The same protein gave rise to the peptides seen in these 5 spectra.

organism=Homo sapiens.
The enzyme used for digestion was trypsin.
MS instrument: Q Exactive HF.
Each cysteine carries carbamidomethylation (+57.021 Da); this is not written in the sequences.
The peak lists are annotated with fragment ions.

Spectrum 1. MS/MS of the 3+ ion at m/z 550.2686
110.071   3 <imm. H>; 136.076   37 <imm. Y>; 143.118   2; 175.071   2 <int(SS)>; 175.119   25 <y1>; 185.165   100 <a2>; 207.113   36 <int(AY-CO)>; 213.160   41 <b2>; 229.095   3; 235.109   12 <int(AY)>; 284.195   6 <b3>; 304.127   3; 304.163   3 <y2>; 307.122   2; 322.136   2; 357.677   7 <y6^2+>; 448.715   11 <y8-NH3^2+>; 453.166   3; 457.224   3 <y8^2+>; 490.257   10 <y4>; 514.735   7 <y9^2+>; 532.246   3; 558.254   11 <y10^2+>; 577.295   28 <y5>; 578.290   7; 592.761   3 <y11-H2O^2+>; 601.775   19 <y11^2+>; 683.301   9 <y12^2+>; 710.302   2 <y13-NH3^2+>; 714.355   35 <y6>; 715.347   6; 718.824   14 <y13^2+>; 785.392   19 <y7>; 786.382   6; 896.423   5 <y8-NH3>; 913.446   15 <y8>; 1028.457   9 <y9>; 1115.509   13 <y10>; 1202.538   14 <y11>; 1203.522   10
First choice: LVAYSSDQAHSSVER
Probability correct: 0.99

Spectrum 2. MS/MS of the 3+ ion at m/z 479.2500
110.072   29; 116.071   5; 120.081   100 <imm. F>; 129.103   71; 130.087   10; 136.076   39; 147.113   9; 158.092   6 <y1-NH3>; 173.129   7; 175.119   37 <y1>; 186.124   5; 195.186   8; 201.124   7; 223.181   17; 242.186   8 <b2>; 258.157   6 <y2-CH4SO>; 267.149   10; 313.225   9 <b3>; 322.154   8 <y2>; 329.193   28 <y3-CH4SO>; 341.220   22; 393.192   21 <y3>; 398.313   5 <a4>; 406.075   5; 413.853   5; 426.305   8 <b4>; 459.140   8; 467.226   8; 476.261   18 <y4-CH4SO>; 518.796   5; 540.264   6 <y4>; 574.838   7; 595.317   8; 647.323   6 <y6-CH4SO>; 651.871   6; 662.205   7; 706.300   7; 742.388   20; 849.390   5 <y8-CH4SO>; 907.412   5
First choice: LKAIPSDGNFAM[Oxidation]R
Probability correct: 0.98

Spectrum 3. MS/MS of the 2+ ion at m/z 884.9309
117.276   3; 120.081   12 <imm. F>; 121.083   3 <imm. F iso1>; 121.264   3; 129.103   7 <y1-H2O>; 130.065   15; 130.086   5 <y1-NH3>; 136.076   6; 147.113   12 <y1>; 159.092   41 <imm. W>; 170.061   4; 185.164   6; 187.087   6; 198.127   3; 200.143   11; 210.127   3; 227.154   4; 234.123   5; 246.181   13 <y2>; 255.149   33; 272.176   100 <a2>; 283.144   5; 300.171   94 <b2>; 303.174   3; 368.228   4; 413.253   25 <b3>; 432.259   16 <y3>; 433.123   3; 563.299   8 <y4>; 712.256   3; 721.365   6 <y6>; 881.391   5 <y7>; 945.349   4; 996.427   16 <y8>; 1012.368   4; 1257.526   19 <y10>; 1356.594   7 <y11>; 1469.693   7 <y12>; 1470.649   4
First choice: WLLVNFDCSAMWVK
Probability correct: 0.99

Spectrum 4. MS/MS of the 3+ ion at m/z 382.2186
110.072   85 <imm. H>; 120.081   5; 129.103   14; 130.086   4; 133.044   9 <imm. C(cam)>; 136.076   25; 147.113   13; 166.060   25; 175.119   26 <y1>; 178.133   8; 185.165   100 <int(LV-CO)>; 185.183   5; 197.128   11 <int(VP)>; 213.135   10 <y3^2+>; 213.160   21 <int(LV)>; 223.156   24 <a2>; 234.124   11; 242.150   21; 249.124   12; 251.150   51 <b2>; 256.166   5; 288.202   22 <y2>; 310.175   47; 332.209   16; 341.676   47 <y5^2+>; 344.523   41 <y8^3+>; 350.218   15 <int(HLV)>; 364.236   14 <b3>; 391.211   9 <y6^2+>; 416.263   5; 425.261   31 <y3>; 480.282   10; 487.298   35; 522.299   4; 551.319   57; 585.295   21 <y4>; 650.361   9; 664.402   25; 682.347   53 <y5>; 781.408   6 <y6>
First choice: IHLVPCHLR
Probability correct: 0.99

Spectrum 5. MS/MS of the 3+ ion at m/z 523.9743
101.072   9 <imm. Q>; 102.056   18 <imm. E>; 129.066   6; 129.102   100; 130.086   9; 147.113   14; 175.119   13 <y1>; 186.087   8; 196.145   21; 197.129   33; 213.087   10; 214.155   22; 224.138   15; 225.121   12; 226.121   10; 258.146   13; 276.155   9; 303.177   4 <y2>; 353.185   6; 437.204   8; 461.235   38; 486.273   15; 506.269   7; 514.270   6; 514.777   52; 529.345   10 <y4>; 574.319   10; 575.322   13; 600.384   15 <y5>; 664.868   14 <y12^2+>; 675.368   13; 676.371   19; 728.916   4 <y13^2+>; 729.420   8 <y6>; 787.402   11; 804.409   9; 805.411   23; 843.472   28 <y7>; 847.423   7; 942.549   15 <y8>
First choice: LKGSNKVNEALLQR
Probability correct: 0.99
Further peaks fit a co-eluting peptide: QLETLGQEK [z=2] - 147.11: y1; 276.16: y2; 461.24: y4; 574.32: y5; 675.37: y6; 804.41: y7

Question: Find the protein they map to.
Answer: Aromatic-L-amino-acid decarboxylase (DDC, P20711).

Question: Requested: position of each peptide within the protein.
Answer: LVAYSSDQAHSSVER (183-197), LKAIPSDGNFAMR (206-218), WLLVNFDCSAMWVK (304-317), LKGSNKVNEALLQR (413-426), IHLVPCHLR (433-441).

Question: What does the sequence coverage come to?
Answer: In residues: 65 of 480, or 14%.